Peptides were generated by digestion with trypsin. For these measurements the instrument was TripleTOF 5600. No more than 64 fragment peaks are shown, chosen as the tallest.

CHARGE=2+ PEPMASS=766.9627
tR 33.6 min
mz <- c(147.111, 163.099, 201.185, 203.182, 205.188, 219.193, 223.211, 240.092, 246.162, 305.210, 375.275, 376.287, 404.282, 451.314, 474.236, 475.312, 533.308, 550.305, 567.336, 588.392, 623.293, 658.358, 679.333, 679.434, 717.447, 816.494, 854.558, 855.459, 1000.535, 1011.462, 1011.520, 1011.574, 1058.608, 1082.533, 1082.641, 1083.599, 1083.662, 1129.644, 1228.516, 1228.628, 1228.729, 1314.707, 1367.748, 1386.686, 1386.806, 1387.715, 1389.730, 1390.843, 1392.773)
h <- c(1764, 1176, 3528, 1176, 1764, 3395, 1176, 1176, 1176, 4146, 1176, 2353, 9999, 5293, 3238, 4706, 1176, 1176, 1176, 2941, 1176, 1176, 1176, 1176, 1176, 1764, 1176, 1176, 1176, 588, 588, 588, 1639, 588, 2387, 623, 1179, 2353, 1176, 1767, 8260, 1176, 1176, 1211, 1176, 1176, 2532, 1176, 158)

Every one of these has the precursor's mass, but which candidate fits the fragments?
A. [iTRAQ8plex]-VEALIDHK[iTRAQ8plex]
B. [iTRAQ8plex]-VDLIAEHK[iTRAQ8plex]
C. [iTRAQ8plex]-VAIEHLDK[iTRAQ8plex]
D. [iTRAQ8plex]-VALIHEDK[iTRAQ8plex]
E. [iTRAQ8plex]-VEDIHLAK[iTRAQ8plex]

Answer: C

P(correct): 99%
Assigned peaks:
451.31,y1
679.43,y3
816.49,y4
1058.61,y6
1129.64,y7
404.28,b1
475.31,b2
588.39,b3
717.45,b4
376.29,a1
305.21,cleaved tag